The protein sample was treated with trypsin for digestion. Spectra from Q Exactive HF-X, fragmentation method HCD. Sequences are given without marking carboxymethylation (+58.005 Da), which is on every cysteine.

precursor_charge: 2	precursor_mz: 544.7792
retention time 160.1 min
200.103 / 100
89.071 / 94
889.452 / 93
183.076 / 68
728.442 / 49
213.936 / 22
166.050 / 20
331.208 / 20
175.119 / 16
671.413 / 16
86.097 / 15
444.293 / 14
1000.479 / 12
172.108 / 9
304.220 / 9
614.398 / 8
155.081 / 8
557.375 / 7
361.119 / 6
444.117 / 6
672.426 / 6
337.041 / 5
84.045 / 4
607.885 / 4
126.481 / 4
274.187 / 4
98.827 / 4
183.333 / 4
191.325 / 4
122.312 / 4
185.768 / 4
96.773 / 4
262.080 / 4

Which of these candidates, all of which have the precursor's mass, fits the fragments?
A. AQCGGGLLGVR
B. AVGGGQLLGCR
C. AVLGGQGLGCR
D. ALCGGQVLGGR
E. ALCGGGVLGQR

The answer is A. Matched b and y ions: 11 for A, 1 for B, 1 for C, 1 for D and 1 for E.

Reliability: almost certain, 99%
Peaks accounted for:
200.103,b2
889.452,y9
183.076,b2-17
728.442,y8
331.208,y3
175.119,y1
671.413,y7
86.097,imm. L/I
444.293,y4
1000.479,y10-17
172.108,a2
614.398,y6
557.375,y5
361.119,b3
84.045,imm. Q-17
274.187,y2